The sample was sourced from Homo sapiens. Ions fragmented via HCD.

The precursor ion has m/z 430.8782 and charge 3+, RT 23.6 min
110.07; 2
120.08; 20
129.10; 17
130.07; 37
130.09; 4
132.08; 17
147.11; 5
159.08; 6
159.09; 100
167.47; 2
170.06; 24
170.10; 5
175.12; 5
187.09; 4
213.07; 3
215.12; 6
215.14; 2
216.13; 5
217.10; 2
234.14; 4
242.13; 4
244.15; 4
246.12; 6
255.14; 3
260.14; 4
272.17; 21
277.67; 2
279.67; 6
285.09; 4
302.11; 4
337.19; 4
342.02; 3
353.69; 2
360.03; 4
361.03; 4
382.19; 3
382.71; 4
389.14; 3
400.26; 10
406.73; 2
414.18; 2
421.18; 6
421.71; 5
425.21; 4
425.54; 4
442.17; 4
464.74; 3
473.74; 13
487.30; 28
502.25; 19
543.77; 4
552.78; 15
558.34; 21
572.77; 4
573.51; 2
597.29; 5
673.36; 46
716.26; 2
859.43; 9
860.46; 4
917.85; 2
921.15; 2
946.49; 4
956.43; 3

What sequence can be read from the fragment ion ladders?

The precursor ion (m/z 430.8782, charge 3+) has a neutral mass of 1289.613 Da.

y series read C-terminus first; origin at water plus a proton (19.018):
y1 175.12: +156.10 = R
y2 272.17: +97.05 = P
y3 400.26: +128.09 = K
y4 487.30: +87.04 = S
y5 558.34: +71.04 = A
y6 673.36: +115.02 = D
y7 859.43: +186.07 = W
Delta (MH+ - last y): 431.19 = a stretch that the mass alone does not identify

Combined: (431.19 Da)WDASKPR. These steps give only the mass of each gap.

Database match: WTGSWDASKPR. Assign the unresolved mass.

431.19 = WTGS (calculated 431.180)
Its calculated mass is 1289.615 Da, and the precursor gives 1289.613.

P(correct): 99%
Peak labels: W immonium at 159.09; y6 at 673.36; y4 at 487.30; y5 at 558.34; y2 at 272.17; y9++ at 502.25; y10++ at 552.78; y8++ at 473.74; y3 at 400.26; y7 at 859.43; int TG at 159.08; y5++ at 279.67; y1 at 175.12; int SK at 216.13; y7-NH3++ at 421.71; prec-NH3+++ isotope at 425.54; a2 at 260.14; y4++ at 244.15; int WD at 302.11; y6++ at 337.19; y10-H2O++ at 543.77; prec-NH3+++ at 425.21; y8-H2O++ at 464.74; int SWD at 389.14; y2-NH3 at 255.14; b4-H2O at 414.18